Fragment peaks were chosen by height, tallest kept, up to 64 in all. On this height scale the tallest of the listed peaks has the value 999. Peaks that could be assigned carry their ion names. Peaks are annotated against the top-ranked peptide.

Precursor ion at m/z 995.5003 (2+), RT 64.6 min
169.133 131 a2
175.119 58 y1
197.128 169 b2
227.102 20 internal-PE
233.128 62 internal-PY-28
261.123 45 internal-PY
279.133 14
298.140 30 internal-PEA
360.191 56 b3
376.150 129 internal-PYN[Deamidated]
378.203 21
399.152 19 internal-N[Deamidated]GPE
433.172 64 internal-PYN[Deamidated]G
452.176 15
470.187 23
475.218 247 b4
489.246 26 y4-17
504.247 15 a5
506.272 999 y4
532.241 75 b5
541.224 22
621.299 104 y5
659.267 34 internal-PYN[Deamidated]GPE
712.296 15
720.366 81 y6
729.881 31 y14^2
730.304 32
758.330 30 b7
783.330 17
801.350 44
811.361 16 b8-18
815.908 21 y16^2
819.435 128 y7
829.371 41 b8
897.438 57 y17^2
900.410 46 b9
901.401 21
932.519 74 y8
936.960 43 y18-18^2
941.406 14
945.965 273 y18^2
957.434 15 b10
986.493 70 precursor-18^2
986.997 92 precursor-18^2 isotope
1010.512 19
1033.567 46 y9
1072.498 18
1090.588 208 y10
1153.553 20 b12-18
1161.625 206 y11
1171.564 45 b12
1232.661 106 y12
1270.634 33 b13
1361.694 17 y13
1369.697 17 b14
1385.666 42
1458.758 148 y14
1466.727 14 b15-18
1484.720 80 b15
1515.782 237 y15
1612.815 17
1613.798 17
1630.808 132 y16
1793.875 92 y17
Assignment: VPYN[Deamidated]GPEAAGTIVVDPYAR (prob. 0.99)
Modifications: deamidation on N4 | Monoisotopic mass: 1988.9844 Da | Precursor mass error: +0.8 ppm | Explained intensity: 93% | Bond coverage: 16 of 18 | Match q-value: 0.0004 | Protein match: ErfK/YbiS/YcfS/YnhG family protein (Pden_0807, A1B075) | Residues: 66-84 | Precursor neutral mass: 1988.986 Da | Residues the ladder does not order: P16-A18

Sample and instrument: Sample: Paracoccus denitrificans SD1. Sample details: material: cells. Proteolysis was carried out with trypsin. Fragmentation was carried out by HCD, with Orbitrap Exploris 480 as the instrument.